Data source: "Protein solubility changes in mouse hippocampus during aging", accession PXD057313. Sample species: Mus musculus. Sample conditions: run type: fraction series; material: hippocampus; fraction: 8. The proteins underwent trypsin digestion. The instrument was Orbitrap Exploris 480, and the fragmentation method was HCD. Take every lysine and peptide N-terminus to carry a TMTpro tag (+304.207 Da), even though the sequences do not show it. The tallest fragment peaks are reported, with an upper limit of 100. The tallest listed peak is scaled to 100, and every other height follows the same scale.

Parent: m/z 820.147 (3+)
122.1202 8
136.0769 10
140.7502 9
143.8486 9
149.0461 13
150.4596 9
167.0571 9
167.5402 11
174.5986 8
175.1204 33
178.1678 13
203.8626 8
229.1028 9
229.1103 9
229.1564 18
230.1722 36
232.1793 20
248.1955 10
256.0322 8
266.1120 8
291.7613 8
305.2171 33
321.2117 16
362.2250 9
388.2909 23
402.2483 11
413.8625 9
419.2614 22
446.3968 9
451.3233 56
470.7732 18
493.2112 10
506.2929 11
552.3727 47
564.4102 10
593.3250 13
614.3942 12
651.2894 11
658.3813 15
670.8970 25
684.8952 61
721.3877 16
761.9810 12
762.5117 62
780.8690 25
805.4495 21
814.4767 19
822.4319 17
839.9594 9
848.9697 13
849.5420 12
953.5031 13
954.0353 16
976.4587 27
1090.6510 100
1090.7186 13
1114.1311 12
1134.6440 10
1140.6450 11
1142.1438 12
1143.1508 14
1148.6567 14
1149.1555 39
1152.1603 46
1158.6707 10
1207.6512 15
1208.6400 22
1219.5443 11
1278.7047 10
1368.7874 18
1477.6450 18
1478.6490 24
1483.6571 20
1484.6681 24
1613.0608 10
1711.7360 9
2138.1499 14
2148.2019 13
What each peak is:
305.22,intact tag
419.26,b1
451.32,y1
506.29,b2
552.37,y2
593.33,b3
684.90,b8++
721.39,b4
761.98,y9++
762.51,y4
805.45,b11++
814.48,precursor-NH3+++
822.43,b5
839.96,b12-H2O++
848.97,b12++
849.54,y5
954.04,b14++
1090.65,y8
1368.79,b8
Peptide: NSSQTGGKPGSSPITK (prob. 99%)
Modified residues: only the fixed ones | Molecular formula: C87[13C]21H183N23[15N]6O34 | Monoisotopic mass: 2457.4009 Da | Intensity explained: 39% | Source protein: Mediator of RNA polymerase II transcription subunit 1 (Med1, Q925J9) | Precursor neutral mass: 2457.419 Da